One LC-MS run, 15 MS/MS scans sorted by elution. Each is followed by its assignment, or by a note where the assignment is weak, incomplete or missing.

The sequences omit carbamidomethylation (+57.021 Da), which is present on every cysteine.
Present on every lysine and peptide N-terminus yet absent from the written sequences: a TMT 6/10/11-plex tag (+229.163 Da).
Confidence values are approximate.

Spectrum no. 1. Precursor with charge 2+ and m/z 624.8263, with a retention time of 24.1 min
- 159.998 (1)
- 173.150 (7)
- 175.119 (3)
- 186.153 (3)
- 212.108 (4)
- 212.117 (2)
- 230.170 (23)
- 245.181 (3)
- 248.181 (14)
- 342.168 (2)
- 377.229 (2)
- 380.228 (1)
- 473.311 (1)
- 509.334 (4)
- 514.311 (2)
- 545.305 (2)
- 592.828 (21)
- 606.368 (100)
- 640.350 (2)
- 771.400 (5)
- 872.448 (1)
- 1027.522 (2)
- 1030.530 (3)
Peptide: M[Oxidation]TPELQER 0.90
Modified residues: oxidation on M1; Theoretical neutral mass: 1247.6383 Da; Matched intensity: 27%; Bond coverage: 4 of 7; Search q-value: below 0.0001; Precursor neutral mass: 1247.638 Da; Residues whose order the peaks leave open: P3-E4, L5-E7
Peak assignments: y1 +R 175.119 | y4 +LQE 545.305 | y6 +PE 771.400 | y7 +T 872.448 | b4-64 640.350 | p-64(2+) 592.828 | tag ion 230.170

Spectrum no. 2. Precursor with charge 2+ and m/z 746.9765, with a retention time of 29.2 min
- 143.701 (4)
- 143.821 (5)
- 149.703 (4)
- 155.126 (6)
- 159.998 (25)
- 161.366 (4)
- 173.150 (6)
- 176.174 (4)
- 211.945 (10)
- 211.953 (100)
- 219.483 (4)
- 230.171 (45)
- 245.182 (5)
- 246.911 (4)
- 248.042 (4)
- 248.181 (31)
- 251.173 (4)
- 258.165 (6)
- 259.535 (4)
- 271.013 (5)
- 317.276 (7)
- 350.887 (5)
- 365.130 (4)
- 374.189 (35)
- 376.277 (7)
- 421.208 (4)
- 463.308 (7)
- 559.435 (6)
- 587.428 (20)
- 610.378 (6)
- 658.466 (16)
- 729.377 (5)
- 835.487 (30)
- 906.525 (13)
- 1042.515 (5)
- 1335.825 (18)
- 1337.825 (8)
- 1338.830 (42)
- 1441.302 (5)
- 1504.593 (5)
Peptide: KAPQFSK 0.99
Modified residues: only the fixed ones; Theoretical neutral mass: 1491.9382 Da; Matched intensity: 28%; Bond coverage: 5 of 6; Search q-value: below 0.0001; Source protein: Small ribosomal subunit protein uS9 (rpsI, Q31L34); Protein's organism: Synechococcus elongatus; Precursor neutral mass: 1491.938 Da; Residues whose order the peaks leave open: P3-Q4
Peak assignments: y1 +K 376.277 | y2 +S 463.308 | y3 +F 610.378 | y5 +PQ 835.487 | y6 +A 906.525 | b1 +K 587.428 | b2 +A 658.466 | a1 559.435 | tag ion 230.171

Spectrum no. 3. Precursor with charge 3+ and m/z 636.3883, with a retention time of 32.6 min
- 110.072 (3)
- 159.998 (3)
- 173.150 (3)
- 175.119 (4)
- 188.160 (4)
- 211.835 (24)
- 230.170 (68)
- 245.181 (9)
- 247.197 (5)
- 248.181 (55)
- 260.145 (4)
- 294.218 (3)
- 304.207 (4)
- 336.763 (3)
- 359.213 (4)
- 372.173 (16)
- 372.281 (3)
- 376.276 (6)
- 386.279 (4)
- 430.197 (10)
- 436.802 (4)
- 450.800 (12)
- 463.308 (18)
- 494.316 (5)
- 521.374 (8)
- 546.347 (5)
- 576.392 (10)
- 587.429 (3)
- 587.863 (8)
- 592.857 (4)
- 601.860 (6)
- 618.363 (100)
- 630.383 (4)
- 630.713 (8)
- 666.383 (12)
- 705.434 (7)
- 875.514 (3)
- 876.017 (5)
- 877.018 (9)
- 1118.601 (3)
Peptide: KLAESSQEISK 0.99
Modified residues: only the fixed ones; Theoretical neutral mass: 1906.1344 Da; Matched intensity: 36%; Bond coverage: 8 of 10; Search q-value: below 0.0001; Source protein: Methyl-accepting chemotaxis sensory transducer (Synpcc7942_1015, Q31PH4); Protein's organism: Synechococcus elongatus; Precursor neutral mass: 1906.143 Da; Residues whose order the peaks leave open: L2-A3, S6-Q7
Peak assignments: y1 +K 376.276 | y2 +S 463.308 | y3 +I 576.392 | y4 +E 705.434 | b1 +K 587.429 | b1(2+) 294.218 | b3(2+) +LA 386.279 | b4(2+) +E 450.800 | b5(2+) +S 494.316 | b7(2+) +SQ 601.860 | b8(2+) +E 666.383 | b7-18(2+) 592.857 | p-18(3+) 630.383 | p-17(3+) 630.713 | tag ion 230.170

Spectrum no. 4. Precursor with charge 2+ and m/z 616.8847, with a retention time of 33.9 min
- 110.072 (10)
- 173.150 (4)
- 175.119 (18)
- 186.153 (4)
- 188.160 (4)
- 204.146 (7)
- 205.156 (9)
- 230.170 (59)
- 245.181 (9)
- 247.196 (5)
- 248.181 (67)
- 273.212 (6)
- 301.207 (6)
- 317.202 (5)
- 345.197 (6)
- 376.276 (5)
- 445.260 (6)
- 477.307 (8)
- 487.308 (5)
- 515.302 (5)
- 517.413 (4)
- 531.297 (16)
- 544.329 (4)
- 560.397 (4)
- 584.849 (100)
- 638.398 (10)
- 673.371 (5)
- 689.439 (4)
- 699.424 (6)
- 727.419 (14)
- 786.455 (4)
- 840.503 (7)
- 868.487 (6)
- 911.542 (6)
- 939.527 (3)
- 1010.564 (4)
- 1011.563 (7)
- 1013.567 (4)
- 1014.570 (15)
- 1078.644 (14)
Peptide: SQVELAK 0.90
Modified residues: only the fixed ones; Theoretical neutral mass: 1231.7542 Da; Matched intensity: 20%; Bond coverage: 6 of 6; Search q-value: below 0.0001; Precursor neutral mass: 1231.755 Da; Residues whose order the peaks leave open: none
Peak assignments: y1 +K 376.276 | y3 +LA 560.397 | y4 +E 689.439 | b1 +S 317.202 | b2 +Q 445.260 | b3 +V 544.329 | b4 +E 673.371 | b5 +L 786.455 | tag ion 230.170
Probably mixed in: ATEPVLAM[Oxidation]R [z=2] - y1 175.119 | b3 531.297 | b5 727.419 | b6 840.503 | b7 911.542

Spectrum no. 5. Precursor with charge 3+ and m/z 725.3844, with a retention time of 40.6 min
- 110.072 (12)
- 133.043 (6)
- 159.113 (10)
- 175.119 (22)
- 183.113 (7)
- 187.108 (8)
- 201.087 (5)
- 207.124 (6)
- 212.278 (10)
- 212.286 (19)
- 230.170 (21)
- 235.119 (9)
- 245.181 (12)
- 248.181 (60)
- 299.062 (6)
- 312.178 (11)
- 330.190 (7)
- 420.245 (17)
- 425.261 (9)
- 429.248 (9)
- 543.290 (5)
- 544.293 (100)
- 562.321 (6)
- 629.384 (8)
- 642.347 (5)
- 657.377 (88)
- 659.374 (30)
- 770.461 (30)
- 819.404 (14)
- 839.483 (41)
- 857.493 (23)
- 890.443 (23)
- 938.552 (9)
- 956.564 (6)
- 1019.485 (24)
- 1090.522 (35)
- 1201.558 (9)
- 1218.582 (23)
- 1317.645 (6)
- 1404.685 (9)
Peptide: AGADIISVQAEACPHLHR 0.99
Modified residues: only the fixed ones; Theoretical neutral mass: 2173.1265 Da; Matched intensity: 81%; Bond coverage: 14 of 17; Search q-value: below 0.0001; Precursor neutral mass: 2173.131 Da; Residues whose order the peaks leave open: A1-D4
Peak assignments: y1 +R 175.119 | y2 +H 312.178 | y3 +L 425.261 | y4 +H 562.321 | y5 +P 659.374 | y5(2+) 330.190 | y6 +C 819.404 | y7 +A 890.443 | y8 +E 1019.485 | y9 +A 1090.522 | y10 +Q 1218.582 | y11 +V 1317.645 | y12 +S 1404.685 | b4 544.293 | b5 +I 657.377 | b6 +I 770.461 | b7 +S 857.493 | b8 +V 956.564 | y5-17 642.347 | y10-17 1201.558 | b7-18 839.483 | b8-18 938.552 | a5 629.384 | int(SV-28) 159.113 | int(SV) 187.108 | int(AE) 201.087 | int(PH-28) 207.124 | int(PH) 235.119 | imm. H 110.072 | imm. C(cam) 133.043 | tag ion 230.170

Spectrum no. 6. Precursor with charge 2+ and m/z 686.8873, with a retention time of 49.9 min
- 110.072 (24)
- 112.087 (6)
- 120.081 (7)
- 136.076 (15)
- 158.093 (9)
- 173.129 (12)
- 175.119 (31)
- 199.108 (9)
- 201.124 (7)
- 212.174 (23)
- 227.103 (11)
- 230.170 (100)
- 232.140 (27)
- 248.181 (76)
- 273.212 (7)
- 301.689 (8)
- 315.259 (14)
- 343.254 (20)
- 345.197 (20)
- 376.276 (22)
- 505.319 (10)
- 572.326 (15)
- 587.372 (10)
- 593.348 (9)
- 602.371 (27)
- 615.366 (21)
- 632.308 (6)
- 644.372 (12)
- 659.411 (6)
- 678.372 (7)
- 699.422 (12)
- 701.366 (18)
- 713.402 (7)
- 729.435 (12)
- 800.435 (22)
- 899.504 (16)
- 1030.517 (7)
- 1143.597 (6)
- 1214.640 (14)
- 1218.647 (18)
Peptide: LNDEVVLEGR 0.99
Modified residues: only the fixed ones; Theoretical neutral mass: 1371.7561 Da; Matched intensity: 42%; Bond coverage: 7 of 9; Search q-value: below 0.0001; Source protein: Single-stranded DNA-binding protein (Synpcc7942_0079, Q31S58); Protein's organism: Synechococcus elongatus; Precursor neutral mass: 1371.760 Da; Residues whose order the peaks leave open: N2-D3, L7-E8
Peak assignments: y1 +R 175.119 | y2 +G 232.140 | y9 1030.517 | b1 +L 343.254 | b3 +ND 572.326 | b4 +E 701.366 | b5 +V 800.435 | b6 +V 899.504 | y1-17 158.093 | a1 315.259 | p-17(2+) 678.372 | imm. R-17 112.087 | tag ion 230.170

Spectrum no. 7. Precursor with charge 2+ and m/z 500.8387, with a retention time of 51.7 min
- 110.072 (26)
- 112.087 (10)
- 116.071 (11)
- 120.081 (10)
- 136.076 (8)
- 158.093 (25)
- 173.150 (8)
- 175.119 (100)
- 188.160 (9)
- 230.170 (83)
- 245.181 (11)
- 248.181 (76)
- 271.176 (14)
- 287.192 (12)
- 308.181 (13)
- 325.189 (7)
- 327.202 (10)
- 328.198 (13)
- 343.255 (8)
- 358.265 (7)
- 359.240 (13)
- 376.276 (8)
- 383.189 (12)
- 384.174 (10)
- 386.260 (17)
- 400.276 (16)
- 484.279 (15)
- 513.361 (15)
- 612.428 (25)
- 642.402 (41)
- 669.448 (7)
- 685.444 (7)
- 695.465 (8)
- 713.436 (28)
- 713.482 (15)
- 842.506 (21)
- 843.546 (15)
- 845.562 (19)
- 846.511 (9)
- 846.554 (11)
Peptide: GVLLTIR 0.80
Precursor neutral mass: 999.663 Da
Peak assignments: y1 +R 175.119 | b1 +G 287.192 | b2 +V 386.260 | b4 +LL 612.428 | b5 +T 713.482 | y1-17 158.093 | y2-17 271.176 | b5-18 695.465 | a2 358.265 | imm. R-17 112.087 | tag ion 230.170
Probably mixed in: GLLEAIR [z=2] - y3 359.240 | b2 400.276 | b3 513.361 | b4 642.402 | b5 713.436

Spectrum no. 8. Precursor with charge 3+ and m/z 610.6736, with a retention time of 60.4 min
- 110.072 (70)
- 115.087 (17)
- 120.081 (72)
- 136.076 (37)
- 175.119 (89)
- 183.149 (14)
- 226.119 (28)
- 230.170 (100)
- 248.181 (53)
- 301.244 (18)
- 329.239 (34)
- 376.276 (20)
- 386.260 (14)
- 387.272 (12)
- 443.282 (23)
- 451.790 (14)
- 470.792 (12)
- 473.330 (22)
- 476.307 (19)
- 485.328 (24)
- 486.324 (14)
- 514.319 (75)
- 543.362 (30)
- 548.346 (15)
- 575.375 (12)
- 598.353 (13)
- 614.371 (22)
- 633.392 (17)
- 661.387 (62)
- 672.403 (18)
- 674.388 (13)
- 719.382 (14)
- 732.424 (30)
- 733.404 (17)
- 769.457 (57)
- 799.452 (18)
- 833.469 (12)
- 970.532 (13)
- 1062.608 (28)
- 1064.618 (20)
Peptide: VNAFAQSNPEAAIIR 0.99
Modified residues: only the fixed ones; Theoretical neutral mass: 1828.9998 Da; Matched intensity: 55%; Bond coverage: 10 of 14; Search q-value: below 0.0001; Source protein: LL-diaminopimelate aminotransferase (dapL, Q31PY6); Protein's organism: Synechococcus elongatus; Precursor neutral mass: 1828.999 Da; Residues whose order the peaks leave open: S7-N8, A11-I14
Peak assignments: y1 +R 175.119 | y5 543.362 | y6 +E 672.403 | y7 +P 769.457 | y9 +SN 970.532 | b1 +V 329.239 | b2 +N 443.282 | b3 +A 514.319 | b4 +F 661.387 | b5 +A 732.424 | a1 301.244 | a3 486.324 | a4 633.392 | imm. F 120.081 | tag ion 230.170

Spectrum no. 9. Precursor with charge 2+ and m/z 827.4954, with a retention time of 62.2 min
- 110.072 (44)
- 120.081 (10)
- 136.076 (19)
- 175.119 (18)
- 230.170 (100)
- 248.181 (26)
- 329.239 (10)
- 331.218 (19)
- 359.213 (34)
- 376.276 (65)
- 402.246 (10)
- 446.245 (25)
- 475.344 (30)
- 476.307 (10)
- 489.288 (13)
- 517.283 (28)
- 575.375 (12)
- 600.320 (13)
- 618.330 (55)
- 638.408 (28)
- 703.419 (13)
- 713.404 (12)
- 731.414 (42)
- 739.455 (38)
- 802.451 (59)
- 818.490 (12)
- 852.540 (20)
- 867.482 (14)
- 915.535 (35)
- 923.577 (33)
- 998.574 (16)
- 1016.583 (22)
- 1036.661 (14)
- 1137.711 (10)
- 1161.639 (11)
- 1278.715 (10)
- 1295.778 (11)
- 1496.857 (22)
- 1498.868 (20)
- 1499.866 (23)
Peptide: not identified
Precursor neutral mass: 1652.976 Da

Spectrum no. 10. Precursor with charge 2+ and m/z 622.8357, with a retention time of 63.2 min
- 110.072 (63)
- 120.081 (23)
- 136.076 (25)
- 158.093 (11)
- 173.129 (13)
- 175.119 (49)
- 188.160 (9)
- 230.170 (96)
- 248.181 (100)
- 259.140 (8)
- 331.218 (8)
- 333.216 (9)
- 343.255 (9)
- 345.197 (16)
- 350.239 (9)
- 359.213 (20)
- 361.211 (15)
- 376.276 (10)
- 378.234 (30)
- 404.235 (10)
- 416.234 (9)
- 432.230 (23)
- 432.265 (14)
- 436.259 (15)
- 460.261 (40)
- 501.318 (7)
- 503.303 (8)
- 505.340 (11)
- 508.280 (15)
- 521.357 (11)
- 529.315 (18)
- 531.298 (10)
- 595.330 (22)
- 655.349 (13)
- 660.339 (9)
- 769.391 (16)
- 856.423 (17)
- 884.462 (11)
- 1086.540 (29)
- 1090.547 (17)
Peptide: MFFNSLTR 0.99
Modified residues: only the fixed ones; Theoretical neutral mass: 1243.6586 Da; Matched intensity: 33%; Bond coverage: 6 of 7; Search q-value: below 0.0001; Source protein: heme oxygenase (biliverdin-producing) (Synpcc7942_1858, Q9Z3G6); Protein's organism: Synechococcus elongatus; Precursor neutral mass: 1243.657 Da; Residues whose order the peaks leave open: L6-T7
Peak assignments: y1 +R 175.119 | y7 884.462 | b1 +M 361.211 | b2 +F 508.280 | b3 +F 655.349 | b4 +N 769.391 | b5 +S 856.423 | y1-17 158.093 | y2-17 259.140 | a1 333.216 | imm. F 120.081 | tag ion 230.170

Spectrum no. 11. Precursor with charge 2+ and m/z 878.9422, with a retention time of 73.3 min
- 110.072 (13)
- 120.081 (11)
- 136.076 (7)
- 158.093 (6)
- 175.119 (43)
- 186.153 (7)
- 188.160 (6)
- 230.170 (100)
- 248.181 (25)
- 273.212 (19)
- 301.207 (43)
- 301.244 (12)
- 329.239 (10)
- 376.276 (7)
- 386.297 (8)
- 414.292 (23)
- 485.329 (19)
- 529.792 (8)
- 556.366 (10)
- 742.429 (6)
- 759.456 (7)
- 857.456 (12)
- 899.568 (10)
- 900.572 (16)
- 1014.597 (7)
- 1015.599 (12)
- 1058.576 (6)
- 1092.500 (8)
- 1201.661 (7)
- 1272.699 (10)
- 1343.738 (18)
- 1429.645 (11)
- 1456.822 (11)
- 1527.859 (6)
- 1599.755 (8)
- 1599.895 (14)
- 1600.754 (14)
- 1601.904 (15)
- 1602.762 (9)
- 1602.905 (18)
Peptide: VCEATGMNLFMVR 0.90
Modified residues: only the fixed ones; Theoretical neutral mass: 1755.8673 Da; Matched intensity: 32%; Bond coverage: 3 of 12; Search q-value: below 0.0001; Source protein: Branched-chain-amino-acid aminotransferase (ilvE, Q31PG0); Protein's organism: Synechococcus elongatus; Precursor neutral mass: 1755.870 Da; Residues whose order the peaks leave open: C2-N8, L9-V12
Peak assignments: y1 +R 175.119 | b1 +V 329.239 | b8 1092.500 | y1-17 158.093 | a1 301.244 | imm. F 120.081 | tag ion 230.170
Probably mixed in: AIAAADDVTLVGAIAR [z=2] - b2 414.292 | b3 485.329 | b4 556.366 | b6 742.429 | b7 857.456 | y9 899.568 | y10 1014.597

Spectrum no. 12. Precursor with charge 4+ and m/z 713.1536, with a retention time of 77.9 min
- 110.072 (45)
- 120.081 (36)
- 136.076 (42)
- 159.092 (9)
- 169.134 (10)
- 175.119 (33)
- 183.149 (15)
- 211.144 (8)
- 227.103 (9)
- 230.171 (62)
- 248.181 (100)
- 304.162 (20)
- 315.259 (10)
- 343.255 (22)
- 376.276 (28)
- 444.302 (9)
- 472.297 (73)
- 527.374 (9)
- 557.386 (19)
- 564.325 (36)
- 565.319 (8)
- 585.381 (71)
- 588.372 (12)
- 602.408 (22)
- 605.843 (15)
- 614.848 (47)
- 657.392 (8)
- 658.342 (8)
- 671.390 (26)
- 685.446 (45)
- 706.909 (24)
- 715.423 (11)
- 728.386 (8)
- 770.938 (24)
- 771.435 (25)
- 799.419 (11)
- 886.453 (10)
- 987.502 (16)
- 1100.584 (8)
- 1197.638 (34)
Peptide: no confident match
Precursor neutral mass: 2848.585 Da

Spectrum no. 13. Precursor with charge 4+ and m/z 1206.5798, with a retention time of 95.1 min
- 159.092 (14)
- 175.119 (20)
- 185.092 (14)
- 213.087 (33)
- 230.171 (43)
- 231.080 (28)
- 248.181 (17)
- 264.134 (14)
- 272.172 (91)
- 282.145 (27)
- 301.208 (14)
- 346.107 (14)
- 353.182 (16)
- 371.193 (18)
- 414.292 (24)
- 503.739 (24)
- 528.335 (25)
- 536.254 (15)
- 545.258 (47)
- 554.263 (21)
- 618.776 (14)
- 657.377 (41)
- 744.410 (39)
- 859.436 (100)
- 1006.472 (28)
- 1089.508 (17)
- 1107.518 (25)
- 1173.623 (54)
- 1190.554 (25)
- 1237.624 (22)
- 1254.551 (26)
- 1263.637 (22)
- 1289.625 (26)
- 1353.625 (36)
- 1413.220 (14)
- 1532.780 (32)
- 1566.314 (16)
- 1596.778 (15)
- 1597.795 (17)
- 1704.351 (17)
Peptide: no peptide assigned
Precursor neutral mass: 4822.290 Da

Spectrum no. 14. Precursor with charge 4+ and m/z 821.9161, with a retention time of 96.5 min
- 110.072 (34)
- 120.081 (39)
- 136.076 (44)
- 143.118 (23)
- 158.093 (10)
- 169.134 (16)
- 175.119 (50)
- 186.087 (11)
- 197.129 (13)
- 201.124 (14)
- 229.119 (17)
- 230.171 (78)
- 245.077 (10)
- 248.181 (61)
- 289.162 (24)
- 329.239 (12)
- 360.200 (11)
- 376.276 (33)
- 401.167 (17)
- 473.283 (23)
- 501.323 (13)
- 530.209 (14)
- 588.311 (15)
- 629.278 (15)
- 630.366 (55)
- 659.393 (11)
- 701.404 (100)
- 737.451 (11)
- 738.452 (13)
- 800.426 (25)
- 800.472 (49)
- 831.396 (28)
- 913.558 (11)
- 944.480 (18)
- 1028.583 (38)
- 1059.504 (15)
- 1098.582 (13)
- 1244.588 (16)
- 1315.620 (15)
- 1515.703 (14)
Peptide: VTAEAVLDPSTDEVLAEAGQDINEDLANR 0.99
Modified residues: only the fixed ones; Theoretical neutral mass: 3283.6259 Da; Matched intensity: 67%; Bond coverage: 18 of 28; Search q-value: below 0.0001; Precursor neutral mass: 3283.635 Da; Residues whose order the peaks leave open: T2-A3, P9-L15, A16-E17, G19-Q20, N23-E24
Peak assignments: y1 +R 175.119 | y2 +N 289.162 | y3 +A 360.200 | y4 +L 473.283 | y5 +D 588.311 | y7 +NE 831.396 | y8 +I 944.480 | y9 +D 1059.504 | y11 +GQ 1244.588 | y12 +A 1315.620 | y14 +AE 1515.703 | b1 +V 329.239 | b3 +TA 501.323 | b4 +E 630.366 | b5 +A 701.404 | b6 +V 800.472 | b7 +L 913.558 | b8 +D 1028.583 | y1-17 158.093 | int(GQ) 186.087 | int(LD-28) 201.124 | int(LD) 229.119 | int(DE) 245.077 | int(DPST) 401.167 | int(PSTDE) 530.209 | int(PSTDEV) 629.278 | tag ion 230.171

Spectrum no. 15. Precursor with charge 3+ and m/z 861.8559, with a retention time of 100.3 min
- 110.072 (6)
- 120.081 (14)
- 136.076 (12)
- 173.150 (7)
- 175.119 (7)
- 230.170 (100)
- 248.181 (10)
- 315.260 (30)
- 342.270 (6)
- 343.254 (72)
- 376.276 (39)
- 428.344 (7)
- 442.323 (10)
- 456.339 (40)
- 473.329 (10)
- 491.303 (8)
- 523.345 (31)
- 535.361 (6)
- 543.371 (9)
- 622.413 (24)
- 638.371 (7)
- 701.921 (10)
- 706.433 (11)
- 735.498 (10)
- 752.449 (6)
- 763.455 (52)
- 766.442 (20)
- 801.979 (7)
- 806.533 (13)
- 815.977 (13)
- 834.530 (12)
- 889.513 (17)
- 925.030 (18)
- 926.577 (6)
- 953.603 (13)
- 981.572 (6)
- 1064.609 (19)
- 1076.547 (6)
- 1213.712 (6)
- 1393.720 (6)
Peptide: LLCSKSYISEASIALLK 0.40
Precursor neutral mass: 2582.546 Da
Peak assignments: y1 +K 376.276 | y15(2+) 1064.609 | b1 +L 343.254 | b2 +L 456.339 | a1 315.260 | a2 428.344 | imm. Y 136.076 | tag ion 230.170

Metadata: In terms of species, the sample is from Synechococcus elongatus PCC 7942 = FACHB-805. Sample conditions: strain: PCC 7942; method: TMT labelling, nanoLC-MS/MS Q Exactive HF-X, HCD DDA; mixed conditions: uninduced, 2 h induced, 4 h induced degron system (3 replicates each). The digestion used trypsin.